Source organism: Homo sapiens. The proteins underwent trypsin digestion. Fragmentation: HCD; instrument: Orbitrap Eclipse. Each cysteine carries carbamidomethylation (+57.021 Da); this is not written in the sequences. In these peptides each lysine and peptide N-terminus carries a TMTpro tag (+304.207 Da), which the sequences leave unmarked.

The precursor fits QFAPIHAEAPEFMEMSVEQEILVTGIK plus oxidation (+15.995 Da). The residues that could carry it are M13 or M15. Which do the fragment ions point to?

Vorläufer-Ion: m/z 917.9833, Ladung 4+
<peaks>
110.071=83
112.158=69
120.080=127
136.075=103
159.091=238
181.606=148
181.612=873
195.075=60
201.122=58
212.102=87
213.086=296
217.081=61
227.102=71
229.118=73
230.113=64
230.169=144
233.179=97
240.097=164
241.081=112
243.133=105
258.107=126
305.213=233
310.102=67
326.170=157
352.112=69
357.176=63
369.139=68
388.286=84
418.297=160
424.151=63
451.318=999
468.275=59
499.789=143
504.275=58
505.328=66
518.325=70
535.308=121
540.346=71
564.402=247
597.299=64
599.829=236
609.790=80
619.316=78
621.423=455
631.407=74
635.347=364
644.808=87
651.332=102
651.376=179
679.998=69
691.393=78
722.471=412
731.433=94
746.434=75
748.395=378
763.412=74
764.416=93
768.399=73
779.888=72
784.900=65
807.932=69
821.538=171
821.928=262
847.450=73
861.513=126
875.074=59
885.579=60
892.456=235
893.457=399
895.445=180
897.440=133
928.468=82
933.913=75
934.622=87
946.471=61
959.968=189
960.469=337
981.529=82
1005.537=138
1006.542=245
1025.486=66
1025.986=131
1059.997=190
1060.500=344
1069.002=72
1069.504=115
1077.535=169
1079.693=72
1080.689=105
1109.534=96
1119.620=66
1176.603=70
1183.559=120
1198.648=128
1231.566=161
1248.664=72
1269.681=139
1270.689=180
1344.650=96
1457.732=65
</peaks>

Localized to M13: QFAPIHAEAPEFM[Oxidation]EMSVEQEILVTGIK. M13 accounts for b13^2+ at 895.445 and b14^2+ at 959.968, which M15 cannot do.

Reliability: secure
Fragment annotation:
| m/z | ion |
|---|---|
| 451.32 | y1 |
| 621.42 | y3 |
| 722.47 | y4 |
| 748.40 | b11^2+ |
| 635.35 | b9^2+ |
| 1060.50 | b16-H2O^2+ iso1 |
| 960.47 | b14^2+ iso1 |
| 821.93 | b12^2+ |
| 564.40 | y2 |
| 599.83 | b8^2+ |
| 305.21 | cleaved tag |
| 1060.00 | b16-H2O^2+ |
| 959.97 | b14^2+ |
| 895.45 | b13^2+ |
| 1270.69 | b9 iso1 |
| 651.38 | b3 |
| 821.54 | y5 |
| 240.10 | internal EQ-H2O |
| 499.79 | b6^2+ |
| 1269.68 | b9 |
| 1025.99 | b15^2+ iso1 |
| 1198.65 | b8 |
| 120.08 | immonium F |
| 258.11 | internal EQ |
| 861.51 | b5 |
| 535.31 | b7^2+ |
| 1069.50 | b16^2+ iso1 |
| 243.13 | internal EI |
| 1109.53 | b17-H2O^2+ |
| 934.62 | y6 |
| 110.07 | immonium H |
| 619.32 | internal PIHAEA |
| 229.12 | internal VE |
| 1069.00 | b16^2+ |
| 227.10 | internal PE |
| 1025.49 | b15^2+ |
| 230.11 | internal EQ-CO |
| 424.15 | internal EFM[Oxidation] |
| 357.18 | internal VEQ |
| 201.12 | internal VT |